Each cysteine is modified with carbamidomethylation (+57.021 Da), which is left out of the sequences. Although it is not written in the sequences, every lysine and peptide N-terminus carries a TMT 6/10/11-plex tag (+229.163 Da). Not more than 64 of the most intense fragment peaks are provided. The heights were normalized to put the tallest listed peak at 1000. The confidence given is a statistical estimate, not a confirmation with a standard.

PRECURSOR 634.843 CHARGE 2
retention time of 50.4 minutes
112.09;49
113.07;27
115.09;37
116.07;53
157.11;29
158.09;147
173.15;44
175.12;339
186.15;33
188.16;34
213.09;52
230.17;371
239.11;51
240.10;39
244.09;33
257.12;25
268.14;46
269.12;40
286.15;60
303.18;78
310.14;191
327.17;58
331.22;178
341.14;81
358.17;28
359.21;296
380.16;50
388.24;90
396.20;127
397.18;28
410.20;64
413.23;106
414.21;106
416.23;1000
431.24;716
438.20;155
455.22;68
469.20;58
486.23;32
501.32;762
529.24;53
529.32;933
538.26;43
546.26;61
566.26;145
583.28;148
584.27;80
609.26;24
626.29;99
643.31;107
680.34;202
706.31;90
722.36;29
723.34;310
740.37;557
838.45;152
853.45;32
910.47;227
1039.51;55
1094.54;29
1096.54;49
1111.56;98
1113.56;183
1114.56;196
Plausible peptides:
  EGIPPDQQR	0.99
Mods: only the fixed ones; Molecular formula: C51[13C]4H90N15[15N]O18; Calculated mass: 1267.6724 Da; Share of listed intensity explained: 79%; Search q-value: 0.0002
Fragment annotation:
m/z 112.09: immonium R-NH3
m/z 157.11: y1-H2O+
m/z 158.09: y1-NH3+
m/z 175.12: y1+
m/z 213.09: int PD
m/z 230.17: whole tag
m/z 244.09: int DQ
m/z 257.12: int QQ
m/z 286.15: y2-NH3+
m/z 303.18: y2+
m/z 310.14: int PPD
m/z 331.22: a1+
m/z 341.14: int PDQ
m/z 359.21: b1+
m/z 388.24: a2+
m/z 413.23: y3-H2O+
m/z 414.21: y3-NH3+
m/z 416.23: b2+
m/z 431.24: y3+
m/z 438.20: int PPDQ
m/z 469.20: int PDQQ
m/z 501.32: a3+
m/z 529.24: y4-NH3+
m/z 529.32: b3+
m/z 546.26: y4+
m/z 566.26: int PPDQQ
m/z 626.29: y5-NH3+
m/z 643.31: y5+
m/z 722.36: y6-H2O+
m/z 723.34: y6-NH3+
m/z 740.37: y6+
m/z 838.45: b6+
m/z 853.45: y7+
m/z 910.47: y8+

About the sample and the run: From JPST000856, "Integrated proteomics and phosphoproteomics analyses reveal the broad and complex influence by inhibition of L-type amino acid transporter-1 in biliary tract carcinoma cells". The sample was prepared from Homo sapiens. Recorded for this sample: strain: KKU-055; material: biliary tract cancer cells; extract: whole proteome. enzyme=trypsin. Measured on Q Exactive.